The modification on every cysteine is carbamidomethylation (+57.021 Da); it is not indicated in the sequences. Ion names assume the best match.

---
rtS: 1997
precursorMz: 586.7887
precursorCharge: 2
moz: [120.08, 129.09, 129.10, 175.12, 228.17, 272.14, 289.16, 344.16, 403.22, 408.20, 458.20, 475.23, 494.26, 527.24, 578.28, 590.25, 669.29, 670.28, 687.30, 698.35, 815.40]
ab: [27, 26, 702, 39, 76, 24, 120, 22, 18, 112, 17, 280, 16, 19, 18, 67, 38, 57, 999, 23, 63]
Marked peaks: 175.12 (y1), 289.16 (y2), 475.23 (y4), 590.25 (y5), 687.30 (y6), 344.16 (y6++), 815.40 (y7), 408.20 (y7++), 698.35 (b6), 272.14 (y2-NH3), 458.20 (y4-NH3), 669.29 (y6-H2O), 670.28 (y6-NH3), 578.28 (parent-NH3++), 228.17 (int VK), 120.08 (imm. F)
ID: [Gln->pyro-Glu]-QFVKPDGENR
ID confidence: 99%
Other possibilities: none in contention
Formula: C51H77N15O17
Calculated monoisotopic mass: 1171.5622 Da
Bonds covered: 6 of 9
Neutral mass: 1171.563 Da
Residues the ladder does not order: Q1-V3, G7-E8

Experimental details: Sample species: Homo sapiens. Peptides were generated by digestion with trypsin. Acquired with HCD fragmentation.